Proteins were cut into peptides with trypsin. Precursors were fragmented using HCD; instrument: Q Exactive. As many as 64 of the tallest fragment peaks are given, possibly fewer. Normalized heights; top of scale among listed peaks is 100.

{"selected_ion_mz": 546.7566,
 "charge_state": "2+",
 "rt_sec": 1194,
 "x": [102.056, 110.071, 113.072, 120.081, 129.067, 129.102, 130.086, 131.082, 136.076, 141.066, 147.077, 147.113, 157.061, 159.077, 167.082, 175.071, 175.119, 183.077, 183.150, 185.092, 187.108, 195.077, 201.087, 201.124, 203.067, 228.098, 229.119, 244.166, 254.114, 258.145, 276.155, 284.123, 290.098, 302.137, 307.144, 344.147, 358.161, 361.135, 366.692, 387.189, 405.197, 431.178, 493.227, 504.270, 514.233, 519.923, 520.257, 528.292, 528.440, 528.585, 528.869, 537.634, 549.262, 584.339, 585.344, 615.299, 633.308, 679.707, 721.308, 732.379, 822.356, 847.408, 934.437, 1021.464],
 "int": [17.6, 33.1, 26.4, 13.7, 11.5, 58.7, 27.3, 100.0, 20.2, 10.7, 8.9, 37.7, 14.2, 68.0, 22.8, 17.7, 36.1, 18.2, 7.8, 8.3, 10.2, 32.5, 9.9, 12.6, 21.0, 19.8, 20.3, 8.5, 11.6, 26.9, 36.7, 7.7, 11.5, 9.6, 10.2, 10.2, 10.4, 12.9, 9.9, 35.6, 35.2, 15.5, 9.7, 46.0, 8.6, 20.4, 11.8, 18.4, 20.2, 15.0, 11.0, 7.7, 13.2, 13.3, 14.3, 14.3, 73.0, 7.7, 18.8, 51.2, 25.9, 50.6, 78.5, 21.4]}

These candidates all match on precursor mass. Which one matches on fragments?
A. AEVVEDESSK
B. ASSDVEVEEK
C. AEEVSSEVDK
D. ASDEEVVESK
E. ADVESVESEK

It's B: ASSDVEVEEK. Matched b and y ions per candidate: 3 for A, 12 for B, 3 for C, 4 for D and 3 for E.

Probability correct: 99%
Marked peaks:
147.113  y1
276.155  y2
405.197  y3
504.270  y4
633.308  y5
732.379  y6
366.692  y6²⁺
847.408  y7
934.437  y8
1021.464  y9
159.077  b2
361.135  b4
129.102  y1-H2O
130.086  y1-NH3
258.145  y2-H2O
387.189  y3-H2O
615.299  y5-H2O
141.066  b2-H2O
228.098  b3-H2O
131.082  a2
147.077  internal SS-CO
157.061  internal SS-H2O
175.071  internal SS
201.124  internal VE-CO
203.067  internal SD
229.119  internal VE
284.123  internal SDV-H2O
290.098  internal SSD
302.137  internal SDV
344.147  internal DVE
358.161  internal EVE
431.178  internal SDVE
102.056  immonium E